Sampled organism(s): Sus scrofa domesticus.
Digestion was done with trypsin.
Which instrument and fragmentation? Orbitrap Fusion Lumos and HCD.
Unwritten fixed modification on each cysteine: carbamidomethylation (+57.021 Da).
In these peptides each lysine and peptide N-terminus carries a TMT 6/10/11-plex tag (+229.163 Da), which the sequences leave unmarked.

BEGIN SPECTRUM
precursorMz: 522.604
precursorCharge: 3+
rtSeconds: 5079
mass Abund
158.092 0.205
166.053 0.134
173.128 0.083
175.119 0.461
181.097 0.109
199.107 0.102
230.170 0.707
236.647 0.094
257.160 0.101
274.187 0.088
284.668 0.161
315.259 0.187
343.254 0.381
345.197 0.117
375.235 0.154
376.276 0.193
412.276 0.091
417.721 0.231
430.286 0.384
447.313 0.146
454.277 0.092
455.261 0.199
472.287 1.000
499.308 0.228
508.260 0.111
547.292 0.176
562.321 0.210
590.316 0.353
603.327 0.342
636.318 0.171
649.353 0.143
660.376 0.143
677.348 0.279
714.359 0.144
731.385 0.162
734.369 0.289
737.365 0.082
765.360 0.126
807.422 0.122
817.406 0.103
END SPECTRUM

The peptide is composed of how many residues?
12 residues.

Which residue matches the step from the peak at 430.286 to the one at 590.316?
Observed 160.030, residue mass 160.031, matched to cysteine (C) with carbamidomethylation.

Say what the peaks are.
175.119 is y1 +R; 274.187 is y2 +V; 375.235 is y3 +T; 472.287 is y4 +P; 236.647 is y4 2+; 603.327 is y5 +M; 731.385 is y6 +Q; 343.254 is b1 +I; 430.286 is b2 +S; 590.316 is b3 +C; 677.348 is b4 +S; 734.369 is b5 +G; 158.092 is y1-NH3; 257.160 is y2-NH3; 454.277 is y4-H2O; 455.261 is y4-NH3; 714.359 is y6-NH3; 412.276 is b2-H2O; 817.406 is b6-H2O; 315.259 is a1; 562.321 is a3; 649.353 is a4; 181.097 is internal PT-H2O; 199.107 is internal PT; 230.170 is cleaved tag

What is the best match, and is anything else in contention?
ISCSGTQMPTVR [0.99]

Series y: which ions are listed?
y1, y2, y3, y4, y5 and y6.

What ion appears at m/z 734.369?
The identity of the m/z 734.369 peak is b5: the first 5 residues (ISCSG), charge 1+.

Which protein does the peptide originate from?
Collagen alpha-3(VI) chain (COL6A3, A0A8D0XST9), residues 1874 to 1885 (shared; other genes: 96).

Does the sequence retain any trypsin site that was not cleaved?
No.